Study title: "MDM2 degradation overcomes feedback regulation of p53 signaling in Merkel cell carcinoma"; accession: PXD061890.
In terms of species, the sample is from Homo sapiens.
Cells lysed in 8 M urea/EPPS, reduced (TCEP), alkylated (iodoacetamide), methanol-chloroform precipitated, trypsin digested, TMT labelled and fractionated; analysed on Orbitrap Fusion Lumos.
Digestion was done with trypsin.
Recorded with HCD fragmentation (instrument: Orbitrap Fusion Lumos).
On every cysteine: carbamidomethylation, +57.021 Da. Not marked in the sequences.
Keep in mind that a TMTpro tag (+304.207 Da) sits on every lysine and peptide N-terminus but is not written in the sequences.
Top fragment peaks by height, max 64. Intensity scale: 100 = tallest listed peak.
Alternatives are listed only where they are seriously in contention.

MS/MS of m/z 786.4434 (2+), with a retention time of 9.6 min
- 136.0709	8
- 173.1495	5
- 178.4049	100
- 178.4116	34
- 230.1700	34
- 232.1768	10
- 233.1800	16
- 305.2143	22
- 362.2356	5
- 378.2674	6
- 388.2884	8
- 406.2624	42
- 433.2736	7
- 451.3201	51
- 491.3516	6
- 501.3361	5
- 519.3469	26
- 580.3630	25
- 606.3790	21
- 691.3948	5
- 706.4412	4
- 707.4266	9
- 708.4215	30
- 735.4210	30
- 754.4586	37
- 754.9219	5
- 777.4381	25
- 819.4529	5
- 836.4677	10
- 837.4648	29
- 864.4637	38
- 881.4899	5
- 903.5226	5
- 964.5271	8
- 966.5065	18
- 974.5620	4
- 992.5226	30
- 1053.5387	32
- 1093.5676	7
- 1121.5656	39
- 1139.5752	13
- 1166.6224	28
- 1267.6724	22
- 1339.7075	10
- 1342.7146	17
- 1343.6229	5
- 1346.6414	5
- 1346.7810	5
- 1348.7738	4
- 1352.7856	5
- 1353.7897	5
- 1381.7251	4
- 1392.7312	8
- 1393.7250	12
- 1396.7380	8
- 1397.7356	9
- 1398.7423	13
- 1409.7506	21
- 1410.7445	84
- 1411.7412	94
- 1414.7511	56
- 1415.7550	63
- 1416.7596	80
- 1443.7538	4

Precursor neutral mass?
Applying (m/z − 1.00728) × 2 yields 1570.872 Da.

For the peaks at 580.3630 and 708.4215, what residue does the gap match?
The step is 128.0585; glutamine (Q) has residue mass 128.0586 and matches it.

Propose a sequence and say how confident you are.
1. TLSEEQEK 99%

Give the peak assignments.
y1 +K (451.3201); y2 +E (580.3630); y3 +Q (708.4215); y4 +E (837.4648); y5 +E (966.5065); y6 +S (1053.5387); y7 +L (1166.6224); b1 +T (406.2624); b2 +L (519.3469); b3 +S (606.3790); b4 +E (735.4210); b5 +E (864.4637); b6 +Q (992.5226); b7 +E (1121.5656); y3-NH3 (691.3948); y4-H2O (819.4529); b2-H2O (501.3361); a1 (378.2674); a2 (491.3516); a4 (707.4266); a5 (836.4677); a6 (964.5271); a7 (1093.5676); precursor-H2O++ (777.4381); tag ion (305.2143)

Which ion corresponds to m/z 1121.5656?
The annotation at m/z 1121.5656 is b7, which stands for the first 7 residues (TLSEEQE), charge 1+.

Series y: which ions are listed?
y1, y2, y3, y4, y5, y6 and y7.